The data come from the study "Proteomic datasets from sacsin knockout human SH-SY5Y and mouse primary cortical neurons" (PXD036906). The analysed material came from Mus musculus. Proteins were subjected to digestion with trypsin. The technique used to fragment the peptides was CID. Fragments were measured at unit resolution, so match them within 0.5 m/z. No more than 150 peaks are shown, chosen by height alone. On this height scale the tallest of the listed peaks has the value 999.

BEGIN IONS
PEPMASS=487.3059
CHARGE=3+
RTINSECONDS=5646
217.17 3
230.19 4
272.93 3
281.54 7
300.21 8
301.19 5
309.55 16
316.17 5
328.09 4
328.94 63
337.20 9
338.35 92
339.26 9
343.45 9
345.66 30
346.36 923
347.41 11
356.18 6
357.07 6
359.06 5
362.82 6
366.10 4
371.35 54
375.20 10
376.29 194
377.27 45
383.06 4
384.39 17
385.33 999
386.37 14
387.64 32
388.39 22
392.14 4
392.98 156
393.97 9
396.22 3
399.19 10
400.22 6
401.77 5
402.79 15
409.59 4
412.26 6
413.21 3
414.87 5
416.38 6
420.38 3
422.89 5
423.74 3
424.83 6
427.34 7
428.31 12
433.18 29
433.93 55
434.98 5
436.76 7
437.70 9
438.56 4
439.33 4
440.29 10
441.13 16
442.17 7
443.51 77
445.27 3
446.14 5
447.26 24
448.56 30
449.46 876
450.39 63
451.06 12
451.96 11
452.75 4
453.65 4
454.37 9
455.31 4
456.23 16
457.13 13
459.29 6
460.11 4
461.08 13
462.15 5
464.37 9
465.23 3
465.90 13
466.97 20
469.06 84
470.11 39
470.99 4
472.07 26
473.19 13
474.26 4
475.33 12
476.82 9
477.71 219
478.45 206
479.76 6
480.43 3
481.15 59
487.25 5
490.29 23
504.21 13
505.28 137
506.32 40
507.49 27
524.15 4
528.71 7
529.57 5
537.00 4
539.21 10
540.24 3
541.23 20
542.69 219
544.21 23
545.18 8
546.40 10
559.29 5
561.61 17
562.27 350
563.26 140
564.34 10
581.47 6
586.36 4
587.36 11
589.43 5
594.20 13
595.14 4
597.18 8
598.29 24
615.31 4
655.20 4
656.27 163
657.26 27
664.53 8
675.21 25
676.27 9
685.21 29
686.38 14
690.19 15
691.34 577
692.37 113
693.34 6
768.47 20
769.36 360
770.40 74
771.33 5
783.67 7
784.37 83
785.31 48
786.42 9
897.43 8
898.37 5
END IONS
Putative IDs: {"(tmt)-LANQIPFAK(tmt)": "good, 90%", "(tmt)-SGGLLQLWK(tmt)": "speculative, 10%"}
The evidence is split between these peptides.
Molecular formula: C63[13C]8H116N14[15N]2O16; Monoisotopic mass: 1458.8964 Da; Precursor error: -0.4 ppm; Explained intensity: 48%; Stretches of unproven order: L1-Q4
Fragment ions under the best match: 346.36 = y4++; 376.29 = y1 or b5-H2O++; 385.33 = b5++; 433.93 = b6++; 447.26 = y2; 542.69 = b8++; 656.27 = b4; 657.26 = b4 isotope; 691.34 = y4; 692.37 = y4 isotope; 769.36 = b5; 770.40 = b5 isotope